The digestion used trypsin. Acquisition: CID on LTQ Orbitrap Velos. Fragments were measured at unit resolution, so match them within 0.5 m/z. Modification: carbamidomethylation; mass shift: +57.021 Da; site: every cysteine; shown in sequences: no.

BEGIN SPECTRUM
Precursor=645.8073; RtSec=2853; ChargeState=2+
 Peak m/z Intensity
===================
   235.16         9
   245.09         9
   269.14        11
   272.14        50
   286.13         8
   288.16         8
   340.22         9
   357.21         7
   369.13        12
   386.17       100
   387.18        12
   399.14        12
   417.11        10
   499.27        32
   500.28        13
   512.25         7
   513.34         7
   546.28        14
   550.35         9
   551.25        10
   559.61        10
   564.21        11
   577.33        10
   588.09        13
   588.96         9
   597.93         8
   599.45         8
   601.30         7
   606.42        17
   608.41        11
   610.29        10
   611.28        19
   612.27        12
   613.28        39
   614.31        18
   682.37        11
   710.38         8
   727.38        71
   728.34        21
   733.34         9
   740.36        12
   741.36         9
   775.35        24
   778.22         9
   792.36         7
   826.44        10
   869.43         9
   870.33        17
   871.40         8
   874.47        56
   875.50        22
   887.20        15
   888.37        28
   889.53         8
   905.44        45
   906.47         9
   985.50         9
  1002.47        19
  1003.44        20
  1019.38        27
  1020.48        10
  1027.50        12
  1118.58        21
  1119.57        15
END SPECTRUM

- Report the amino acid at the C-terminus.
  It is arginine (R).

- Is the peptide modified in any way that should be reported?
  No, nothing to report.

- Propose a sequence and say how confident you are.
  TADEFNNINPR, confident, 99%

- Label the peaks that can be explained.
  272.14: y2; 288.16: b3; 369.13: y3-17; 386.17: y3; 387.18: y3+i; 399.14: b4-18; 417.11: b4; 499.27: y4; 500.28: y4+i; 546.28: b5-18; 564.21: b5; 613.28: y5; 614.31: y5+i; 710.38: y6-17; 727.38: y6; 728.34: y6+i; 775.35: b7-17; 792.36: b7; 874.47: y7; 875.50: y7+i; 888.37: b8-17; 889.53: b8-17+i; 905.44: b8; 906.47: b8+i; 985.50: y8-18; 1002.47: b9-17; 1003.44: y8; 1019.38: b9; 1020.48: b9+i; 1118.58: y9; 1119.57: y9+i

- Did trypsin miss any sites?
  No, none.

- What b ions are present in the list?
  b3, b4, b5, b7, b8 and b9.

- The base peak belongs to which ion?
  The peak at m/z 386.17 comes from y3, that is, the last 3 residues (NPR), charge 1+.